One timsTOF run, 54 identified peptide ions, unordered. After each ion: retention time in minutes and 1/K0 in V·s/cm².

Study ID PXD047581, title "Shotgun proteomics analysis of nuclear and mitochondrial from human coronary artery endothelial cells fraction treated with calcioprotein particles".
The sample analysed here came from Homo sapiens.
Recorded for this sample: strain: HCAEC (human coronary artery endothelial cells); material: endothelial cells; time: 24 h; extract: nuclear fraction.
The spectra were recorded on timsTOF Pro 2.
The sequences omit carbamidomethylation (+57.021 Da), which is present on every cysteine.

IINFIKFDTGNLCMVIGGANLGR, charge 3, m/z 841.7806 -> 1/K0 1.069, RT 50.3 min
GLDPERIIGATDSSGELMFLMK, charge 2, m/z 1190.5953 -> 1/K0 1.296, RT 49.6 min
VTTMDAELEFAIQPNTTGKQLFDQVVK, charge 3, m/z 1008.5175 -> 1/K0 1.058, RT 47.5 min
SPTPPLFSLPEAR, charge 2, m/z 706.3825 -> 1/K0 0.981, RT 39.4 min
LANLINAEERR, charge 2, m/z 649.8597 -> 1/K0 0.973, RT 15.2 min
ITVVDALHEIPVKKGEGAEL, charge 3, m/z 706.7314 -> 1/K0 0.965, RT 37.8 min
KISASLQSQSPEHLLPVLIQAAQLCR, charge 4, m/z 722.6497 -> 1/K0 0.962, RT 45.6 min
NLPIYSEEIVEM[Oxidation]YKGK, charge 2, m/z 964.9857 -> 1/K0 1.194, RT 33.1 min
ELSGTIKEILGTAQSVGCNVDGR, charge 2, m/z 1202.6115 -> 1/K0 1.328, RT 44.8 min
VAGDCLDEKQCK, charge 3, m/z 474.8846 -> 1/K0 0.793, RT 7.9 min
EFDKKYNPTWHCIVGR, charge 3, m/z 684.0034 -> 1/K0 0.890, RT 20.0 min
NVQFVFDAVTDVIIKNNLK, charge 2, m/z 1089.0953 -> 1/K0 1.281, RT 51.1 min
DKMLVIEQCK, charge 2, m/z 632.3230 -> 1/K0 0.933, RT 15.9 min
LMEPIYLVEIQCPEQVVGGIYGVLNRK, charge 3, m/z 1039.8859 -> 1/K0 1.196, RT 52.3 min
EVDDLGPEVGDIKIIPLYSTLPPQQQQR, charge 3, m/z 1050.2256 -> 1/K0 1.062, RT 47.9 min
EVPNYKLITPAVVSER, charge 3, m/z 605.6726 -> 1/K0 0.848, RT 31.4 min
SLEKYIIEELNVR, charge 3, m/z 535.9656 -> 1/K0 0.811, RT 40.3 min
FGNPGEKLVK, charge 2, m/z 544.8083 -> 1/K0 0.896, RT 12.2 min
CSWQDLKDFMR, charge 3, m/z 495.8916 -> 1/K0 0.779, RT 34.4 min
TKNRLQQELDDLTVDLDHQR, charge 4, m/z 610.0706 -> 1/K0 0.877, RT 34.6 min
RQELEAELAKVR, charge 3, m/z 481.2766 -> 1/K0 0.818, RT 15.8 min
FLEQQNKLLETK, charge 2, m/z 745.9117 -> 1/K0 1.051, RT 20.0 min
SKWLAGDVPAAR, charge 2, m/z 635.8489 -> 1/K0 0.936, RT 18.0 min
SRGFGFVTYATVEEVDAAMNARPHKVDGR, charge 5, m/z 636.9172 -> 1/K0 0.917, RT 38.0 min
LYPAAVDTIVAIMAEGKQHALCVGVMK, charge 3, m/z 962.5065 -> 1/K0 1.194, RT 50.9 min
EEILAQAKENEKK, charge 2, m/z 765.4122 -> 1/K0 1.015, RT 8.5 min
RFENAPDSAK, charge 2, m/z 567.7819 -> 1/K0 0.905, RT 7.4 min
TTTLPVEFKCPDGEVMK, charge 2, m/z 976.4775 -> 1/K0 1.177, RT 30.7 min
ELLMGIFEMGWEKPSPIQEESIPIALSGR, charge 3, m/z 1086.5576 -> 1/K0 1.099, RT 52.2 min
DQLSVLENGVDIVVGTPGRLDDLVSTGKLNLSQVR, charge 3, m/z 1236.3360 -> 1/K0 1.274, RT 51.9 min
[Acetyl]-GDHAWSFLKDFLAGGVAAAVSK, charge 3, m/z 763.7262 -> 1/K0 0.905, RT 52.5 min
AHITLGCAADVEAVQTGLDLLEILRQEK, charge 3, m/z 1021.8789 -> 1/K0 1.210, RT 51.8 min
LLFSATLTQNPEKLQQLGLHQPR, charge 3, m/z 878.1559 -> 1/K0 1.134, RT 38.4 min
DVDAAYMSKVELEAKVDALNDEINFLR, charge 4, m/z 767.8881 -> 1/K0 0.982, RT 48.7 min
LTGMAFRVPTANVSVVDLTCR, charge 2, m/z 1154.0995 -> 1/K0 1.300, RT 43.1 min
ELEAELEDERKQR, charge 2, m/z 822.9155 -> 1/K0 1.077, RT 11.3 min
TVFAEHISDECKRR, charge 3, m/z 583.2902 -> 1/K0 0.860, RT 9.7 min
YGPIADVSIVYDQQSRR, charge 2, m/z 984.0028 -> 1/K0 1.234, RT 30.6 min
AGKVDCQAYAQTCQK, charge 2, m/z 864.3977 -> 1/K0 1.071, RT 8.1 min
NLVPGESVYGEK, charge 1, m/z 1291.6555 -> 1/K0 1.540, RT 20.6 min
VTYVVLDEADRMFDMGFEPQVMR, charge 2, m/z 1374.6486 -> 1/K0 1.419, RT 50.8 min
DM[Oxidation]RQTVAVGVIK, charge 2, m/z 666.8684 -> 1/K0 0.971, RT 16.4 min
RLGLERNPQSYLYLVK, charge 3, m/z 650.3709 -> 1/K0 0.902, RT 31.4 min
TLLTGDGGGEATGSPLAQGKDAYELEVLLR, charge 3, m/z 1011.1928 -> 1/K0 1.075, RT 46.3 min
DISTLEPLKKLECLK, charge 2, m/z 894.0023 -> 1/K0 1.131, RT 37.3 min
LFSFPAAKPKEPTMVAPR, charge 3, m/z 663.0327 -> 1/K0 0.986, RT 28.4 min
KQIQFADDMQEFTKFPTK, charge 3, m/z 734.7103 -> 1/K0 0.968, RT 33.8 min
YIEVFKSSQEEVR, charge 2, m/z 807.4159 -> 1/K0 1.088, RT 20.0 min
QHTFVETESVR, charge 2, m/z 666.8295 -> 1/K0 0.959, RT 11.4 min
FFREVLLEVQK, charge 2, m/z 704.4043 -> 1/K0 0.995, RT 32.1 min
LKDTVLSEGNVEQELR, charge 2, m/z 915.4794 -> 1/K0 1.107, RT 25.6 min
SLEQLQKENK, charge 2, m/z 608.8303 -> 1/K0 0.967, RT 8.4 min
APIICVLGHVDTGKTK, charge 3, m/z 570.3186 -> 1/K0 0.857, RT 24.2 min
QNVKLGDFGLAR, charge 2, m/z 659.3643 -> 1/K0 0.977, RT 16.8 min